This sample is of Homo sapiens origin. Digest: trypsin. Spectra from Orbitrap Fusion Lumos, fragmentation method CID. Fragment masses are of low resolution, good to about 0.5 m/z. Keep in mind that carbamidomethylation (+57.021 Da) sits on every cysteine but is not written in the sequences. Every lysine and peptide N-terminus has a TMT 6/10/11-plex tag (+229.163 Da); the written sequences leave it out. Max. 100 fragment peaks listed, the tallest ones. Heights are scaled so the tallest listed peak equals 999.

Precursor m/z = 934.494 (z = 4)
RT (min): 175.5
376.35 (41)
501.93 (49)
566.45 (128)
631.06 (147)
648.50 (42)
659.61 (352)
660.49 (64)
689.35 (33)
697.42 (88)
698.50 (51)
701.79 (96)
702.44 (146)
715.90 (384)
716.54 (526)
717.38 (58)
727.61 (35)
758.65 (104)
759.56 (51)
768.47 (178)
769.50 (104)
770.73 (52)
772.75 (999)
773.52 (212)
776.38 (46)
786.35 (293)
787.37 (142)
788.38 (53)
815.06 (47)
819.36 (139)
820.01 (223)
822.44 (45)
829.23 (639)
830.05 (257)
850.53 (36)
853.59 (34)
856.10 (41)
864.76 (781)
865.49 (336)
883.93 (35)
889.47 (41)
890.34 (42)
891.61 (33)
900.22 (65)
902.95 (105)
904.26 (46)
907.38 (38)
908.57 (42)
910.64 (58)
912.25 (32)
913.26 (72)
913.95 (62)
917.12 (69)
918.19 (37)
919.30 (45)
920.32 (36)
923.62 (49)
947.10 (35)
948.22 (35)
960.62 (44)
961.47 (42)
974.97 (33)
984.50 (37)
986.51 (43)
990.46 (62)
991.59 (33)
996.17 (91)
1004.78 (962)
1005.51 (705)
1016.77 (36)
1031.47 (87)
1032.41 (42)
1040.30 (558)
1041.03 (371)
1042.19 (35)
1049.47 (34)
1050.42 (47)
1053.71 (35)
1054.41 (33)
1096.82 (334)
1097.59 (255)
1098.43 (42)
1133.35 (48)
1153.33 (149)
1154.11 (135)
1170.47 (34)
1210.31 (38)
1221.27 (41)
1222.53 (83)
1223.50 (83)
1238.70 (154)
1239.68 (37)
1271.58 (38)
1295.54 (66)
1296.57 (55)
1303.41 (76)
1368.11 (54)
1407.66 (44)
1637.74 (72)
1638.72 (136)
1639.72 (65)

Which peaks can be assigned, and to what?
566.45 -> b9++; 631.06 -> b10++; 659.61 -> b11++; 689.35 -> y6; 697.42 -> b5; 698.50 -> b5 isotope; 715.90 -> b12++; 768.47 -> b6; 769.50 -> b6 isotope; 772.75 -> b13++; 786.35 -> y7; 787.37 -> y7 isotope; 819.36 -> y15++; 829.23 -> b14++; 864.76 -> b15++; 865.49 -> b7; 1004.78 -> y19++; 1040.30 -> y20++; 1096.82 -> y21++; 1153.33 -> y22++; 1295.54 -> y11; 1296.57 -> y11 isotope; 1637.74 -> y15

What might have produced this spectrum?
LSPVAAPHEEGLLLAPSSVPSGTPFQHPPWGSSR (confidence 99%)

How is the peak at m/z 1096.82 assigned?
The peak at m/z 1096.82 is y21++: the last 21 residues (LAPSSVPSGTPFQHPPWGSSR), charge 2+.

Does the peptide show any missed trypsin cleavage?
No missed sites.

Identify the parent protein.
Bromo adjacent homology domain-containing 1 protein (BAHD1, Q8TBE0), residues 404 to 437.